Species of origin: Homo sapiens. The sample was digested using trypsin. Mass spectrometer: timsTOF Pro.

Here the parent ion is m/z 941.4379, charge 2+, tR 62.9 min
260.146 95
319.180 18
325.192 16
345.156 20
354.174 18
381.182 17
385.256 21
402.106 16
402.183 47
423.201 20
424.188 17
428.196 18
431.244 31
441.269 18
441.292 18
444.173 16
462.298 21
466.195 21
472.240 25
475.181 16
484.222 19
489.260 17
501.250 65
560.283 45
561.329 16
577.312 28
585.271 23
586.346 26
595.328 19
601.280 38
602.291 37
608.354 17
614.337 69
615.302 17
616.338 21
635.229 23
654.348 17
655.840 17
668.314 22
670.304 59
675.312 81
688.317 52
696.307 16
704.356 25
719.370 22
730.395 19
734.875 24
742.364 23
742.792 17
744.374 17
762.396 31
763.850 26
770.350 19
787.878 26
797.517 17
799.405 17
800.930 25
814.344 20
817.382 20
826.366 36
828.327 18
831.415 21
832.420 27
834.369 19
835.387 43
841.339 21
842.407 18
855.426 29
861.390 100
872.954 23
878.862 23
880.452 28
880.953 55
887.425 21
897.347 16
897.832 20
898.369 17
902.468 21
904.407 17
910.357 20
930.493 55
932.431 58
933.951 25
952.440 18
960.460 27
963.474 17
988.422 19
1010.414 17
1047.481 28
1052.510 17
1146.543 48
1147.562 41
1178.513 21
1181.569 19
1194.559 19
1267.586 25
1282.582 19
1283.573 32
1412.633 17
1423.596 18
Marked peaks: y(3) 431.244 | y(4) 560.283 | y(5) 675.312 | y(6) 861.390 | y(7) 960.460 | y(8) 1047.481 | y(9) 1194.559 | y(12)^2+ 770.350 | y(13)^2+ 834.369 | b(4) 472.240 | b(5) 601.280 | b(6) 688.317 | b(7) 835.387 | b(3)-H2O 325.192 | b(6)-H2O 670.304 | b(7)-H2O 817.382 | b(8)-H2O 904.407 | precursor-H2O^2+ 932.431
Putative peptide: LTQEESFSVWDEHFK
Match probability: 99%
Monoisotopic mass: 1880.8581 Da; Explained intensity: 26%; Bonds covered: 11 of 14; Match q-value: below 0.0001; Species: Homo sapiens; Neutral mass: 1880.861 Da; Residues whose order the peaks leave open: L1-T2, H13-K15